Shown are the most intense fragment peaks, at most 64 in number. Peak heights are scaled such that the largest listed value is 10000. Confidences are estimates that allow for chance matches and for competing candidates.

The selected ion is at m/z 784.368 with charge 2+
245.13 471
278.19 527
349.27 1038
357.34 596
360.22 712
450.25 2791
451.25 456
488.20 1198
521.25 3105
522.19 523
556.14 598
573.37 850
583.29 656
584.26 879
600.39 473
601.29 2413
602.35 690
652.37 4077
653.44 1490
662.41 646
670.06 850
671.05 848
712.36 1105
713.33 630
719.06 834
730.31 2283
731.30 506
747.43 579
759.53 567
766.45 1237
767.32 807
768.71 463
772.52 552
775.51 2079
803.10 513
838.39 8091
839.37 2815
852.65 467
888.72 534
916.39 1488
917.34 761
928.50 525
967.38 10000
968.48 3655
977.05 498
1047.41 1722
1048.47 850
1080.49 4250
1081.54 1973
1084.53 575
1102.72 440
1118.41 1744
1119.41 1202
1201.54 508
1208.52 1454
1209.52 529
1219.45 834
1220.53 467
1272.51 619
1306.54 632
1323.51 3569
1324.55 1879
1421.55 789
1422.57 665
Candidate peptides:
  MLDQLEWMATAMK - 0.99
Elemental formula: C68H110N16O20S3 | Monoisotopic mass: 1566.7244 Da | Matched intensity: 87%
Ions assigned:
245.13 471 "b2"
278.19 527 "y2"
349.27 1038 "y3"
357.34 596 "unassigned"
360.22 712 "b3"
450.25 2791 "y4"
451.25 456 "y4 13C"
488.20 1198 "b4"
521.25 3105 "y5"
522.19 523 "y5 13C"
556.14 598 "unassigned"
573.37 850 "a5"
583.29 656 "b5-H2O"
584.26 879 "b5-NH3"
600.39 473 "unassigned"
601.29 2413 "b5"
602.35 690 "b5 13C"
652.37 4077 "y6"
653.44 1490 "y6 13C"
662.41 646 "y11++"
670.06 850 "unassigned"
671.05 848 "unassigned"
712.36 1105 "b6-H2O"
713.33 630 "unassigned"
719.06 834 "y12++"
730.31 2283 "b6"
731.30 506 "b6 13C"
747.43 579 "unassigned"
759.53 567 "unassigned"
766.45 1237 "unassigned"
767.32 807 "unassigned"
768.71 463 "unassigned"
772.52 552 "unassigned"
775.51 2079 "precursor-H2O++"
803.10 513 "unassigned"
838.39 8091 "y7"
839.37 2815 "y7 13C"
852.65 467 "unassigned"
888.72 534 "unassigned"
916.39 1488 "b7"
917.34 761 "b7 13C"
928.50 525 "unassigned"
967.38 10000 "y8"
968.48 3655 "y8 13C"
977.05 498 "unassigned"
1047.41 1722 "b8"
1048.47 850 "b8 13C"
1080.49 4250 "y9"
1081.54 1973 "y9 13C"
1084.53 575 "unassigned"
1102.72 440 "unassigned"
1118.41 1744 "b9"
1119.41 1202 "b9 13C"
1201.54 508 "b10-H2O"
1208.52 1454 "y10"
1209.52 529 "y10 13C"
1219.45 834 "b10"
1220.53 467 "b10 13C"
1272.51 619 "b11-H2O"
1306.54 632 "y11-NH3"
1323.51 3569 "y11"
1324.55 1879 "y11 13C"
1421.55 789 "b12"
1422.57 665 "b12 13C"

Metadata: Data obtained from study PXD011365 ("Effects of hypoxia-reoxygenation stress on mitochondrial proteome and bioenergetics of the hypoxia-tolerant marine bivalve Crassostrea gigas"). This sample is of Magallana gigas origin. Sample details: material: gill mitochondria; extract: phosphoprotein-enriched mitochondrial proteins. The proteins had been digested by trypsin. Fragment masses are of low resolution, good to about 0.5 m/z.